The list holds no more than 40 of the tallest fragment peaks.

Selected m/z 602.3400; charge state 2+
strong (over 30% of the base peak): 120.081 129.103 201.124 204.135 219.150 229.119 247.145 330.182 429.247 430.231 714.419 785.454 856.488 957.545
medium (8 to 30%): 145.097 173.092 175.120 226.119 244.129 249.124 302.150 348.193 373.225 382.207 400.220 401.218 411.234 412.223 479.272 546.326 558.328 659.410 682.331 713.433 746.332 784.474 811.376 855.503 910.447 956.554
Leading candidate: VFTAAGVKPQ(+0.98)GK (99%)
Modifications: deamidation on Q10
Molecular formula: C55H90N14O16
Monoisotopic mass: 1202.6659 Da
Intensity explained: 66%
Source protein: Bifunctional polynucleotide phosphatase/kinase (PNKP, Q96T60)
Location: 155-166
Protein's organism: Homo sapiens
Annotation: {"204.135": "y2 +GK", "430.231": "y4 +PQ(+0.98)", "558.328": "y5 +K", "714.419": "y7 +GV", "785.454": "y8 +A", "856.488": "y9 +A", "957.545": "y10 +T", "479.272": "y10++", "247.145": "b2 +VF", "348.193": "b3 +T", "129.103": "y1-H2O", "412.223": "y4-H2O", "330.182": "b3-H2O", "401.218": "b4-H2O", "219.150": "a2", "145.097": "int TA-CO", "173.092": "int TA", "226.119": "int TAA-H2O", "244.129": "int TAA", "249.124": "int FT", "120.081": "Imm-F"}

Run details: organism=Homo sapiens. For these spectra the fragmentation method was HCD.